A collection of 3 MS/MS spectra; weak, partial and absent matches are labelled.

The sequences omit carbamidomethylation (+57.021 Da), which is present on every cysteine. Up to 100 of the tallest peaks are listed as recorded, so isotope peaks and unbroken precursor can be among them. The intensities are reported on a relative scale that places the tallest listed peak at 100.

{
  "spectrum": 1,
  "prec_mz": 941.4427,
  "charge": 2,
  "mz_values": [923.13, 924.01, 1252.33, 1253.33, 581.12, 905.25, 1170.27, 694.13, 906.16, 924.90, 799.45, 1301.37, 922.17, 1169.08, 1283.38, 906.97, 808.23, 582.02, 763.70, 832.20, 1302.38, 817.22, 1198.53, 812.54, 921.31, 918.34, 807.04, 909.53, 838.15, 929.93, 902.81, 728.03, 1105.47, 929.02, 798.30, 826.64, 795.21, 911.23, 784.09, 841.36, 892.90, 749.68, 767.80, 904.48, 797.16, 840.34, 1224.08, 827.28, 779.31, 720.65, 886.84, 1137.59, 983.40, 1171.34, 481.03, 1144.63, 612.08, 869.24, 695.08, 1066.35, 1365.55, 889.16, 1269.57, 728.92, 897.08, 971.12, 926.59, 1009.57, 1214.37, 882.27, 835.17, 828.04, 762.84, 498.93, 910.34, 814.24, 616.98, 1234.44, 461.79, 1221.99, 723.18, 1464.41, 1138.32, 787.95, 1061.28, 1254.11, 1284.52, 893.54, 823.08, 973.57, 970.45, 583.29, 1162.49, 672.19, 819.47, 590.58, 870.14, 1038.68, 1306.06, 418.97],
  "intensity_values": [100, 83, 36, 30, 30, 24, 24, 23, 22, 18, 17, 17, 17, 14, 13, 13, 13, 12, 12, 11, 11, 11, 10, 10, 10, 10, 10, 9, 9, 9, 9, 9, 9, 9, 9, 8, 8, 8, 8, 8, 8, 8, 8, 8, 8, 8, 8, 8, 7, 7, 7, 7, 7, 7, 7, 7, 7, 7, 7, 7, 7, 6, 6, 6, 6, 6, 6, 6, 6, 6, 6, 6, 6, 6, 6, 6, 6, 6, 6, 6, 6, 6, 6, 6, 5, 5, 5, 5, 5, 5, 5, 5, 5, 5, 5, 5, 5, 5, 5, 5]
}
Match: EWNSIDAMQLIYENR - 0.99
Molecular formula: C82H124N22O27S
Precursor mass error: -1.0 ppm
Bonds covered: 7 of 14
What each peak is: 498.93 b(4)-H2O, 581.12 y(4), 582.02 y(4) iso1, 612.08 b(5)-H2O, 694.13 y(5), 695.08 y(5) iso1, 728.03 b(6)-NH3, 798.30 b(7)-H2O, 807.04 y(6), 918.34 y(7)-NH3, 1066.35 y(8), 1170.27 b(10)-H2O, 1234.44 y(10)-H2O, 1252.33 y(10), 1253.33 y(10) iso1, 1283.38 b(11)-H2O, 1301.37 b(11), 1302.38 b(11) iso1, 1365.55 y(11), 1464.41 b(12)

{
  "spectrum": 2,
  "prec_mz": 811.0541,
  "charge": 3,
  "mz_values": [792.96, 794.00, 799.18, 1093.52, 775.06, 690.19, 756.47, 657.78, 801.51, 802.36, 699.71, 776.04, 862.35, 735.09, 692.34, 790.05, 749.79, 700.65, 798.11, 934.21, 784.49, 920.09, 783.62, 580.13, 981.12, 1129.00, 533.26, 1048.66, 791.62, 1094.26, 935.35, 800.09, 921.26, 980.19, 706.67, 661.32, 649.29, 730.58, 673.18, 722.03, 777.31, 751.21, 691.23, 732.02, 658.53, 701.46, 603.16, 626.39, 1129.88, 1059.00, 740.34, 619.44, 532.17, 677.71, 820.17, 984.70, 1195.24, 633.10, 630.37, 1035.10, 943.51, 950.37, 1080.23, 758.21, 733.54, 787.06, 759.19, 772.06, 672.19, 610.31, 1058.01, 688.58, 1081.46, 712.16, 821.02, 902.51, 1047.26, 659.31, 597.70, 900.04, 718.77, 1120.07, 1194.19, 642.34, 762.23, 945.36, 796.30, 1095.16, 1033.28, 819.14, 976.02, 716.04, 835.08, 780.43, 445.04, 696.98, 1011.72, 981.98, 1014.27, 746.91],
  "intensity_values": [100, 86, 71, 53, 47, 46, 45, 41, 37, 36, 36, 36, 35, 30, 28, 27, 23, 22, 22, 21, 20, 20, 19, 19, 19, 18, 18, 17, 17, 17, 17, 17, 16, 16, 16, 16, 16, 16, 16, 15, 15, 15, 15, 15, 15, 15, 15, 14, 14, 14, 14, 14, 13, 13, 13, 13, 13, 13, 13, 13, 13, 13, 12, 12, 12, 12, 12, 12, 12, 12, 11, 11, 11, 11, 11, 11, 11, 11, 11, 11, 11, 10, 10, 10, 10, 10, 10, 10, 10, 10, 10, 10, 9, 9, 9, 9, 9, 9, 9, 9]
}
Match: YPTTGTEALLM[Oxidation]GM[Oxidation]LTEGTSQAAR - 0.99
Molecular formula: C101H167N27O38S2
Precursor mass error: -0.1 ppm
Bonds covered: 14 of 22
What each peak is: 445.04 y(4), 532.17 y(5), 597.70 b(11)(2+), 626.39 b(12)(2+), 633.10 y(6), 690.19 y(7), 691.23 y(7) iso1, 699.71 b(13)(2+), 756.47 b(14)(2+), 819.14 y(8), 862.35 b(16)-H2O(2+), 934.21 b(9), 950.37 b(18)(2+), 1033.28 y(10), 1047.26 b(10), 1058.01 b(20)(2+), 1093.52 b(21)(2+), 1129.00 b(22)(2+)

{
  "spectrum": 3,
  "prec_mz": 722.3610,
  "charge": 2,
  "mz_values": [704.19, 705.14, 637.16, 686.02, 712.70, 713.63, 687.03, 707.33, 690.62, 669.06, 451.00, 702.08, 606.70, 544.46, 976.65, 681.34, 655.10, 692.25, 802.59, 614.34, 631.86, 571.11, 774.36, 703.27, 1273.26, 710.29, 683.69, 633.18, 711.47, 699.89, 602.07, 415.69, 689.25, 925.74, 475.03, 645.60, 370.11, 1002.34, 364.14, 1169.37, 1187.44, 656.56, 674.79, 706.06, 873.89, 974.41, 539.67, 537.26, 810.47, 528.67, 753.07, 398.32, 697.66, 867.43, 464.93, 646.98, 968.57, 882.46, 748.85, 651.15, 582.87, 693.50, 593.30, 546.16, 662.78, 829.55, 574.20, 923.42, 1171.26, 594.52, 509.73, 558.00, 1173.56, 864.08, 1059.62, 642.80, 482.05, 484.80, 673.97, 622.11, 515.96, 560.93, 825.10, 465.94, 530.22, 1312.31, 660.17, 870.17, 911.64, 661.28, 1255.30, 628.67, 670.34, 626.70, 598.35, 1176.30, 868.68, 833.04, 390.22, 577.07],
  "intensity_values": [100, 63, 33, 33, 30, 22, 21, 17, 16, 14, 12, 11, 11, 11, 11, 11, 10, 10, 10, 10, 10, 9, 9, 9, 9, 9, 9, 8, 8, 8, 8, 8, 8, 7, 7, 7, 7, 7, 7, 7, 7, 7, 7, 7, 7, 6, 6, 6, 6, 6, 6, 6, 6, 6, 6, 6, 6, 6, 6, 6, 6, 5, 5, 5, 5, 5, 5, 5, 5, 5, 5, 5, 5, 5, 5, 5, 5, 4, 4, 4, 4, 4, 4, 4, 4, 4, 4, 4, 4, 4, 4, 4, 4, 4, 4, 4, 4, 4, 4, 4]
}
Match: MGSLSGSLSSFAATK - 0.40
What each peak is: 390.22 y(4), 537.26 y(5), 968.57 y(10)

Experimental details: The analysed material came from Ceratopteris richardii. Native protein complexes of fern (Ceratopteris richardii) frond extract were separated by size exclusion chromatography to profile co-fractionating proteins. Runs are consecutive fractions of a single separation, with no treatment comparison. Digest: trypsin. Instrument = Orbitrap Fusion. Fragment masses are of low resolution, good to about 0.5 m/z.